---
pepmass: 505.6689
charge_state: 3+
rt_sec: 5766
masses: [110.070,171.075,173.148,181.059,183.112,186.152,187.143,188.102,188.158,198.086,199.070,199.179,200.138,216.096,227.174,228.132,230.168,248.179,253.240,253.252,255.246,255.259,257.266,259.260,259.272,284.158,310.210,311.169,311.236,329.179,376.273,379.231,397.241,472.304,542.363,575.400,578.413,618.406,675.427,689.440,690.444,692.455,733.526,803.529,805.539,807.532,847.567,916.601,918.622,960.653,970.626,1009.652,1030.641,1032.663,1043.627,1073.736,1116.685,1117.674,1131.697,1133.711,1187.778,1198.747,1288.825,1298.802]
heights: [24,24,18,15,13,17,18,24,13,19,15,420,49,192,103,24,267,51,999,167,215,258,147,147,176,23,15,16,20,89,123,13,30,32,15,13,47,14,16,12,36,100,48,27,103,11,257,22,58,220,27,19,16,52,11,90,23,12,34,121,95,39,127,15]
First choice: LITNLINK(tmt)K(tmt)
Confidence: confident, 99%
Formula: C64[13C]8H129N15[15N]2O17; Monoisotopic mass: 1513.9961 Da; Error: -7.4 ppm; Cleavages seen: 7 of 8; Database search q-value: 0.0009; Protein match: Vitellogenin domain-containing protein (MGAL_10B076141, A0A8B6HLJ4); Residues: 393-401
What each peak is: {"a2": 199.179, "b2": 227.174, "intact tag": 230.168, "b3-H2O": 310.210, "internal-ITN-H2O": 311.169, "internal-ITN": 329.179, "y1": 376.273, "y8-H2O^2": 692.455, "y2": 733.526, "y3": 847.567, "y4": 960.653, "y5": 1073.736, "y6": 1187.778, "y7": 1288.825}

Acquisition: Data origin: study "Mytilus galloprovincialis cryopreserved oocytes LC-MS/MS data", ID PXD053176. This sample is of Mytilus galloprovincialis origin. Conditions of this sample: material: oocytes; multiplexed conditions: seawater control, DMSO 1.5 M, ethylene glycol 1.5 M, each cryoprotectant with flash freezing or monitored slow freezing; fraction: 7. Proteolysis: trypsin. Measurements were performed with LTQ Orbitrap Elite as the instrument.